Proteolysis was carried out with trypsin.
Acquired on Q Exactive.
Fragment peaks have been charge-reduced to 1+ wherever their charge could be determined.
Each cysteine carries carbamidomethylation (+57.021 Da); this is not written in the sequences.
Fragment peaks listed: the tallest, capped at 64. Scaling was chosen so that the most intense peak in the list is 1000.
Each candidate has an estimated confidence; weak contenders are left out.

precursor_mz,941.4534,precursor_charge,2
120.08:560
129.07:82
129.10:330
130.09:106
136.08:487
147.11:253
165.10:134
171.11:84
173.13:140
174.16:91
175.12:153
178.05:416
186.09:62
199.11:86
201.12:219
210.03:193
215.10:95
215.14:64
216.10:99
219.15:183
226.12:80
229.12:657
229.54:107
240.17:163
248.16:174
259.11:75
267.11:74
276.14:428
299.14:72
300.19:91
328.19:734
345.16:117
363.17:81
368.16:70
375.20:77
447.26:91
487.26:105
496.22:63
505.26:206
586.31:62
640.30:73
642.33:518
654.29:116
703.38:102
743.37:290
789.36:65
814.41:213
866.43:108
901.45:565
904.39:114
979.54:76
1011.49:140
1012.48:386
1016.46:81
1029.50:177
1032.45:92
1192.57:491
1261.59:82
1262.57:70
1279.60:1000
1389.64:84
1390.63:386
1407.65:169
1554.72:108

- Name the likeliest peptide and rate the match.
  LDVFQSYQSATHEQTK
Confidence: 99%

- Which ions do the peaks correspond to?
  F immonium (120.08), y1-H2O (129.10), y1-NH3 (130.09), Y immonium (136.08), y1 (147.11), a2 (201.12), DV internal (215.10), QS internal (216.10), b2 (229.12), y2 (248.16), HE internal (267.11), FQ internal (276.14), a3 (300.19), b3 (328.19), FQS-H2O internal (345.16), FQS internal (363.17), THE internal (368.16), VFQ internal (375.20), y4-H2O (487.26), THEQ internal (496.22), y4 (505.26), y11++ (640.30), y5 (642.33), y6 (743.37), y7 (814.41), y8 (901.45), y9-H2O (1011.49), y9-NH3 (1012.48), y9 (1029.50), y10 (1192.57), y11-H2O (1261.59), y11-NH3 (1262.57), y11 (1279.60), y12-H2O (1389.64), y12-NH3 (1390.63), y12 (1407.65), y13 (1554.72)

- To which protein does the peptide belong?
  Golgin subfamily A member 4 (GOLGA4, Q13439), residues 800 to 815.

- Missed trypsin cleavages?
  Count: 0.